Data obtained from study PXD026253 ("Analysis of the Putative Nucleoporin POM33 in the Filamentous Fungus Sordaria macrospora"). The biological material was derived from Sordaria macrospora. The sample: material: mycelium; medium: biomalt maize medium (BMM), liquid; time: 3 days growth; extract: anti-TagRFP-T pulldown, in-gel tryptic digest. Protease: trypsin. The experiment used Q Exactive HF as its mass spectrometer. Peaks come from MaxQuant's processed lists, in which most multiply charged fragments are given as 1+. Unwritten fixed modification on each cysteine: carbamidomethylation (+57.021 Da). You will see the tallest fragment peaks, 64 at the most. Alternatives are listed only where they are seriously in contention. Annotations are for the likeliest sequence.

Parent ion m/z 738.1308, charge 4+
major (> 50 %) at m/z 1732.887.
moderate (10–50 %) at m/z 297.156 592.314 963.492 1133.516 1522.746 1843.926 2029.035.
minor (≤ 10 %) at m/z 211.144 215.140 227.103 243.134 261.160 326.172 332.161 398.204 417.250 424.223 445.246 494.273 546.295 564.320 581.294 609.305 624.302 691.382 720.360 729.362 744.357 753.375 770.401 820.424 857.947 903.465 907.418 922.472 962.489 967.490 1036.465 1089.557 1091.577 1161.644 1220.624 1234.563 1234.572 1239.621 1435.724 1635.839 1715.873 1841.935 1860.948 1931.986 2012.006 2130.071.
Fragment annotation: 494.273 = y4, 609.305 = y5, 963.492 = y8, 1091.577 = y9, 546.295 = y9 2+, 1220.624 = y10, 1435.724 = y12, 1522.746 = y13, 1635.839 = y14, 1732.887 = y15, 1860.948 = y16, 1931.986 = y17, 2029.035 = y18, 2130.071 = y19, 332.161 = b3, 445.246 = b4, 592.314 = b5, 691.382 = b6, 820.424 = b7, 1089.557 = b10, 753.375 = y13-NH3 2+, 1715.873 = y15-NH3, 857.947 = y15-H2O 2+, 1843.926 = y16-NH3, 922.472 = y16-NH3 2+, 2012.006 = y18-NH3, 903.465 = b8-H2O, 417.250 = a4, 564.320 = a5, 211.144 = int PL, 261.160 = int IF, 297.156 = int PAQ, 398.204 = int TPAQ, 424.223 = int YIF
Best match: PAYIFVETPAQPLSNTEKPKEDYGVR (high, 99%)
Mods: none; Formula: C134H205N33O42; Calculated monoisotopic mass: 2948.4920 Da; Precursor error: +0.7 ppm; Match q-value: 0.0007; Protein: sphingolipid C(9)-methyltransferase (SMACR_02133, A0A8S8ZW78); Organism: Sordaria macrospora